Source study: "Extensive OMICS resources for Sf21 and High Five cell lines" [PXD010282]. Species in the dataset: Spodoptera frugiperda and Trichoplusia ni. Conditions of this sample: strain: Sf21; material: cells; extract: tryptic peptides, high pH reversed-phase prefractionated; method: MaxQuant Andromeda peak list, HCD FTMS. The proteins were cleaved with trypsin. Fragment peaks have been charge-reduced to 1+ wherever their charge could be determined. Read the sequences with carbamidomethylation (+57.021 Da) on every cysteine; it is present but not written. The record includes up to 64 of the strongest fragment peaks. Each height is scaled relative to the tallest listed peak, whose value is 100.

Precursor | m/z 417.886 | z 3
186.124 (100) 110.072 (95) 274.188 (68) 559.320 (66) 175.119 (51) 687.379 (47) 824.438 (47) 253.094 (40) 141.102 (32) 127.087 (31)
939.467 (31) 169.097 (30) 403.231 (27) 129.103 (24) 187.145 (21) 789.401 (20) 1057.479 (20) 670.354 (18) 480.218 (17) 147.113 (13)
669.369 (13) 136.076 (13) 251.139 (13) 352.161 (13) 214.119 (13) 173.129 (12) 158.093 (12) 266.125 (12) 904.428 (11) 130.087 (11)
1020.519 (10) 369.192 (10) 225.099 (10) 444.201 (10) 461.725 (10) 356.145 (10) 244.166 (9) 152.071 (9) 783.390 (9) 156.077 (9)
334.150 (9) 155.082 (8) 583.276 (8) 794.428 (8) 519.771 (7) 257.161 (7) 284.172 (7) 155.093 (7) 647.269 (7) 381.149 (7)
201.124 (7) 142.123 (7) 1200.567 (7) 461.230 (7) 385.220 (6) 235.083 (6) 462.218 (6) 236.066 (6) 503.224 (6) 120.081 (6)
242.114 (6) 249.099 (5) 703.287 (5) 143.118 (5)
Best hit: NVVDHQGVEVR (99%)
Elemental formula: C52H86N18O18
Monoisotopic mass: 1250.6367 Da
Bonds covered: 8 of 10
Source protein: Large ribosomal subunit protein bL19m (LOC118277928, A0A9R0ERD5)
Protein's organism: Spodoptera frugiperda
Residues whose order the peaks leave open: N1-V2, G7-V8
Peak assignments: a2 186.12, imm. H 110.07, y2 274.19, y5 559.32, y1 175.12, y6 687.38, y7 824.44, internal-DH 253.09, y8 939.47, y3 403.23, y6-NH3 670.35, internal-VDHQ 480.22, y6-H2O 669.37, internal-VDH 352.16, b2 214.12, y1-NH3 158.09, internal-HQ 266.13, y9-H2O 1020.52, internal-DH-CO 225.10, y8-NH3(2+) 461.73, y9(2+) 519.77, y2-NH3 257.16, internal-DHQ 381.15, y8-H2O(2+) 461.23, y3-H2O 385.22